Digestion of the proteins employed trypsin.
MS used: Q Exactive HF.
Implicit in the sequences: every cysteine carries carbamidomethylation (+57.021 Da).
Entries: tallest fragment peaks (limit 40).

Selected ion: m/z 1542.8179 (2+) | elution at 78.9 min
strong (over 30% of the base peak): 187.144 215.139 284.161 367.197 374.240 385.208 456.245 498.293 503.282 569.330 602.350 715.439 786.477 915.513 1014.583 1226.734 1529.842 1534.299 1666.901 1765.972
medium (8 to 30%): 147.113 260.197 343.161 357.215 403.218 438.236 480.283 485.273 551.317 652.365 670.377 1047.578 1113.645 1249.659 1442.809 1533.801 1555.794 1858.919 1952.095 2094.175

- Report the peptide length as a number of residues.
  Peptide length = 30 residues.

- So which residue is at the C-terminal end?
  Lysine, i.e. K.

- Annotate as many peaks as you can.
  147.113 → y1+
187.144 → a2+
215.139 → b2+
260.197 → y2+
284.161 → b3-H2O+
343.161 → int. VEN
357.215 → y3-NH3+
374.240 → y3+
385.208 → b4-H2O+
403.218 → b4+
456.245 → int. IVEN
485.273 → y4-H2O+
498.293 → b5-H2O+
503.282 → y4+
569.330 → b6-H2O+
602.350 → y5+
670.377 → b7-H2O+
715.439 → y6+
786.477 → y7+
915.513 → y8+
1014.583 → y9+
1047.578 → y20++
1113.645 → y10+
1226.734 → y11+
1249.659 → y24++
1442.809 → y13+
1529.842 → y14+
1533.801 → p-H2O++
1534.299 → p-NH3++
1555.794 → b16+
1666.901 → y15+
1765.972 → y16+
1858.919 → b19+
1952.095 → y18+
2094.175 → y20+

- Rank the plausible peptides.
  * TLSTIATSTDAASVVHSTDLVVEAIVENLK: firm

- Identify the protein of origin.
  Hydroxyacyl-coenzyme A dehydrogenase, mitochondrial (HADH, Q16836), residues 96 to 125.

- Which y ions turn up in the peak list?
  y1, y2, y3, y4, y5, y6, y7, y8, y9, y10, y11, y13, y14, y15, y16, y18, y20 and y24.